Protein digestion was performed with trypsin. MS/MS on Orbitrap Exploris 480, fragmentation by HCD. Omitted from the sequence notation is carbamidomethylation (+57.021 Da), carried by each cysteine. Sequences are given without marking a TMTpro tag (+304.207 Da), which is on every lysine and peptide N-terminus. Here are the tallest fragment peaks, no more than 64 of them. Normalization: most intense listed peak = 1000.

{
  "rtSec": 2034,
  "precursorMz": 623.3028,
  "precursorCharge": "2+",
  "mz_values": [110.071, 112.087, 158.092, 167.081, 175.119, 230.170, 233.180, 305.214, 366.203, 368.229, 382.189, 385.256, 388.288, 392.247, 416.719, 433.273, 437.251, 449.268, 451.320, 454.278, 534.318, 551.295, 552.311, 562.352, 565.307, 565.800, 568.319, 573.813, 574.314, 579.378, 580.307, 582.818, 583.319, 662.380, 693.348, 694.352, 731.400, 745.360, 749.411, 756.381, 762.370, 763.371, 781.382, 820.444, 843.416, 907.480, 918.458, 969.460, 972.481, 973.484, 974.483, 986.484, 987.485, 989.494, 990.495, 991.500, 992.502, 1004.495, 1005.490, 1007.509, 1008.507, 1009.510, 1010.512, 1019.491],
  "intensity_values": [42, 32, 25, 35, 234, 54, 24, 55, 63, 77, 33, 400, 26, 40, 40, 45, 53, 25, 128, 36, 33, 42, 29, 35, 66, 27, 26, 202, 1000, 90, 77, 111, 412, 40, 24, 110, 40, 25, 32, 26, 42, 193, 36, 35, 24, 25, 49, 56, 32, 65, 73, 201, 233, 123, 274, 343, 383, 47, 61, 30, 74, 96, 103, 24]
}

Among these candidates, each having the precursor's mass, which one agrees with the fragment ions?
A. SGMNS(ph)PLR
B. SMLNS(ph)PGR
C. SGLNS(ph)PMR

The answer is SGMNS(ph)PLR, option A. Count the b and y ions that match: 6 for A, 2 for B and 4 for C.

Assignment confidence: almost certain
Peak identities: imm R-NH3 112.087, y1-NH3 158.092, y1 175.119, intact tag 305.214, y3-NH3 368.229, y3 385.256, b1 392.247, b2 449.268, y4-H3PO4 454.278, a3 552.311, y5-H3PO4 568.319, prec-H3PO4++ 574.314, b3 580.307, b4 694.352, y7-H3PO4 756.381, b5-H3PO4 763.371